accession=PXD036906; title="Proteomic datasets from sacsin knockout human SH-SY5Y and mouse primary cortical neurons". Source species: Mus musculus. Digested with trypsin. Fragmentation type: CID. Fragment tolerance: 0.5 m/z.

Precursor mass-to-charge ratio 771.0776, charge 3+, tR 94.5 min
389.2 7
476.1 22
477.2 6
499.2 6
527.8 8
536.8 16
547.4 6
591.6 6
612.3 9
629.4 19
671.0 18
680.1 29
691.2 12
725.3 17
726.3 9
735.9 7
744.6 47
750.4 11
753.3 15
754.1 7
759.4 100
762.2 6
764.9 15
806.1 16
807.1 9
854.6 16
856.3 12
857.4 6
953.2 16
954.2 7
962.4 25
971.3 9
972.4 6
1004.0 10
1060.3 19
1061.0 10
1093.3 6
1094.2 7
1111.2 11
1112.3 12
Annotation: [(389.2, "y3"), (476.1, "y4"), (691.2, "y6"), (806.1, "y7"), (953.2, "y8"), (527.8, "y9++"), (1111.2, "y10"), (499.2, "b3"), (612.3, "b4"), (725.3, "b5"), (856.3, "b6"), (971.3, "b7"), (629.4, "b10++"), (680.1, "b11++"), (753.3, "b12++"), (854.6, "b14++"), (962.4, "b16++"), (1093.3, "y10-H2O"), (1094.2, "y10-NH3"), (591.6, "b9-H2O++"), (744.6, "b12-H2O++"), (671.0, "y12++ or b11-H2O++"), (764.9, "precursor-H2O+++"), (726.3, "b5 isotope"), (807.1, "y7 isotope"), (857.4, "b6 isotope"), (954.2, "y8 isotope"), (972.4, "b7 isotope")]
Proposed sequence: (tmt)-VAVLLMDTQGTFDSQSTLR
Assignment confidence: 99%
Intensity explained: 65%
Backbone bonds with an ion: 13 of 18
Source protein: Atlastin-1 (Atl1, Q8BH66)
Residues the ladder does not order: V1-V3, T8-Q9, T17-R19